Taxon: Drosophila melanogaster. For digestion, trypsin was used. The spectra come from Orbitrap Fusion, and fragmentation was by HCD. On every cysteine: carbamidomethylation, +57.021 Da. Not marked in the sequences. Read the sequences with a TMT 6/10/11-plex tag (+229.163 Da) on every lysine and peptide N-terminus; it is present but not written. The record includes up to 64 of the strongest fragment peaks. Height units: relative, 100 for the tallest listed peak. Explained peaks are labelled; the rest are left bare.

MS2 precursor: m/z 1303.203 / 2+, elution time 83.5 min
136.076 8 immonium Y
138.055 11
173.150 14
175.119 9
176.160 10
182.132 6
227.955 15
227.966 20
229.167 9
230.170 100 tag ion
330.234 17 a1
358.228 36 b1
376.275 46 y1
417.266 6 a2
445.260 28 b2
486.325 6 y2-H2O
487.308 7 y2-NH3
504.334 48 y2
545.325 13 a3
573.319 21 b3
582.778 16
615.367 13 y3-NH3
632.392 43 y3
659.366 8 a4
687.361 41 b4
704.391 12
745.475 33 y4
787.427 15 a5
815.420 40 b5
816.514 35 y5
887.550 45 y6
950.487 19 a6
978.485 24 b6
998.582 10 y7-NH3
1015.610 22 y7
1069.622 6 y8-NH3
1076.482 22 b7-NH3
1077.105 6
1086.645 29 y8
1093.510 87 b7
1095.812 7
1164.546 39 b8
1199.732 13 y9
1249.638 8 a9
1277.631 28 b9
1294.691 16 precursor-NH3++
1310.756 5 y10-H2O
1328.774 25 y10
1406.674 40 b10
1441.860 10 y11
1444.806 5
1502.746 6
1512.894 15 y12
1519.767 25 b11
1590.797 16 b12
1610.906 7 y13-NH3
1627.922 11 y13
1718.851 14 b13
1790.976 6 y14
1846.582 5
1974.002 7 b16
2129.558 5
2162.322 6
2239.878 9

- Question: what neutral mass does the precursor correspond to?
  The value is 2604.391 Da, the product of (m/z − 1.00728) and 2.

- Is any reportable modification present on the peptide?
  No, none to report.

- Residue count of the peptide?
  A total of 19 residues.

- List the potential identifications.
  {"QSQNQYDALELAQAALQQK": 0.99}

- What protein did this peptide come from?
  Protein outspread (osp, Q27421), residues 896 to 914.

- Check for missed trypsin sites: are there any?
  The peptide contains none.

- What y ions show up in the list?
  y1, y2, y3, y4, y5, y6, y7, y8, y9, y10, y11, y12, y13 and y14.

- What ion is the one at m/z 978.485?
  You are looking at b6 at m/z 978.485, which corresponds to the first 6 residues (QSQNQY), charge 1+.